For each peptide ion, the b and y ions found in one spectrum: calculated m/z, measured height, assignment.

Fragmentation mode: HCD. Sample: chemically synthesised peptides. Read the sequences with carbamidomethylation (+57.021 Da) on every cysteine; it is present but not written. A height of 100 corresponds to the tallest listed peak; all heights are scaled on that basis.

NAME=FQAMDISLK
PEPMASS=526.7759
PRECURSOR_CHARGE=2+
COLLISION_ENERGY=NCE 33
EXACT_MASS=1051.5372
147.1128 -> I=24 y1;
260.1969 -> I=14 y2;
276.1343 -> I=38 b2;
347.1714 -> I=10 b3;
347.2289 -> I=32 y3;
460.3130 -> I=26 y4;
575.3399 -> I=18 y5;
706.3229 -> I=2 b6;
706.3804 -> I=22 y6;
777.4175 -> I=100 y7;
905.4761 -> I=9 y8

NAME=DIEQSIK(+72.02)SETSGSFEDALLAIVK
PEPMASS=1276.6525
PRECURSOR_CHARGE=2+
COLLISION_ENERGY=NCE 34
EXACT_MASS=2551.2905
147.1128 -> I=66 y1;
229.1183 -> I=100 b2;
246.1812 -> I=70 y2;
358.1609 -> I=84 b3;
359.2653 -> I=49 y3;
430.3024 -> I=96 y4;
486.2195 -> I=34 b4;
543.3865 -> I=51 y5;
573.2515 -> I=86 b5;
656.4705 -> I=34 y6;
727.5076 -> I=62 y7;
842.5346 -> I=27 y8;
1205.6776 -> I=16 y11;
1262.6991 -> I=49 y12;
1349.7311 -> I=45 y13;
1450.7788 -> I=52 y14;
1666.8534 -> I=57 y16;
1866.9695 -> I=18 y17

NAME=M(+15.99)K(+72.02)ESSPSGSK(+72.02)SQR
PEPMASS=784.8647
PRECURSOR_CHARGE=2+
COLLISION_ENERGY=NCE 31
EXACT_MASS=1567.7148
175.1190 -> I=13 y1;
303.1775 -> I=3 y2;
348.1588 -> I=65 b2;
390.2096 -> I=11 y3;
459.7356 -> I=9 y8^2+;
477.2014 -> I=43 b3;
564.2334 -> I=8 b4;
590.3256 -> I=4 y4;
611.2889 -> I=1 y11^2+;
651.2654 -> I=6 b5;
711.3470 -> I=1 y12^2+;
734.3792 -> I=12 y6;
748.3182 -> I=1 b6;
821.4112 -> I=6 y7;
835.3502 -> I=1 b7;
892.3717 -> I=1 b8;
918.4639 -> I=100 y8;
979.4037 -> I=1 b9;
1005.4960 -> I=25 y9;
1092.5280 -> I=60 y10;
1179.5198 -> I=1 b10;
1221.5706 -> I=41 y11;
1421.6866 -> I=3 y12

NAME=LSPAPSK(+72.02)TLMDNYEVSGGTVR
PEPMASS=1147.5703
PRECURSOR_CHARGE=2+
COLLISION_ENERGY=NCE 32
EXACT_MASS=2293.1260
175.1190 -> I=22 y1;
201.1234 -> I=7 b2;
274.1874 -> I=4 y2;
298.1761 -> I=13 b3;
369.2133 -> I=16 b4;
375.2350 -> I=6 y3;
432.2565 -> I=10 y4;
466.2660 -> I=2 b5;
489.2780 -> I=16 y5;
553.2980 -> I=11 b6;
576.3100 -> I=48 y6;
675.3784 -> I=14 y7;
753.4141 -> I=4 b7;
804.4210 -> I=36 y8;
810.3847 -> I=1 b14^2+;
854.4618 -> I=3 b8;
871.4249 -> I=1 y15^2+;
963.4673 -> I=86 y17^2+;
967.4843 -> I=5 y9;
967.5459 -> I=5 b9;
998.9858 -> I=5 y18^2+;
1047.5122 -> I=100 y19^2+;
1081.5272 -> I=27 y10;
1091.0282 -> I=12 y20^2+;
1196.5542 -> I=32 y11;
1213.6133 -> I=1 b11;
1327.5947 -> I=30 y12;
1440.6787 -> I=16 y13;
1490.7196 -> I=2 b13;
1541.7264 -> I=34 y14;
1741.8425 -> I=1 y15;
1805.8625 -> I=1 b16;
1828.8745 -> I=1 y16;
1925.9274 -> I=26 y17;
1996.9645 -> I=7 y18

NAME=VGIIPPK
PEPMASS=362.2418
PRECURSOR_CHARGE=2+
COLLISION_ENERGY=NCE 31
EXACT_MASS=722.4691
147.1128 -> I=8 y1;
157.0972 -> I=13 b2;
227.6548 -> I=1 y4^2+;
244.1656 -> I=13 y2;
270.1812 -> I=14 b3;
284.1969 -> I=7 y5^2+;
341.2183 -> I=100 y3;
383.2653 -> I=1 b4;
454.3024 -> I=17 y4;
480.3181 -> I=1 b5;
567.3865 -> I=6 y5;
624.4079 -> I=44 y6

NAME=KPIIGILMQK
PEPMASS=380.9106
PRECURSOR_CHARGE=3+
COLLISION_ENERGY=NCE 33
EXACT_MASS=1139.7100
147.1128 -> I=36 y1;
226.1550 -> I=20 b2;
260.1516 -> I=5 y4^2+;
275.1714 -> I=30 y2;
339.2391 -> I=50 b3;
406.2119 -> I=58 y3;
452.3231 -> I=14 b4;
509.3446 -> I=100 b5;
519.2960 -> I=41 y4;
622.4286 -> I=35 b6

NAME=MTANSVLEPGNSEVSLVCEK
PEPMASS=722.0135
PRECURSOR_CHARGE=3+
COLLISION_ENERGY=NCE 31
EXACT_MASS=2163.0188
147.1128 -> I=51 y1;
233.0954 -> I=15 b2;
276.1554 -> I=7 y2;
418.1755 -> I=20 b4;
436.1860 -> I=66 y3;
505.2075 -> I=13 b5;
535.2545 -> I=75 y4;
604.2759 -> I=1 b6;
648.3385 -> I=33 y5;
659.8190 -> I=51 y12^2+;
717.3600 -> I=9 b7;
724.3403 -> I=2 y13^2+;
735.3705 -> I=100 y6;
830.4166 -> I=14 y15^2+;
834.4390 -> I=60 y7;
943.4553 -> I=49 b9;
963.4816 -> I=23 y8;
966.4726 -> I=3 y18^2+;
1000.4768 -> I=19 b10;
1050.5135 -> I=18 y9;
1221.5780 -> I=10 y11;
1318.6307 -> I=13 y12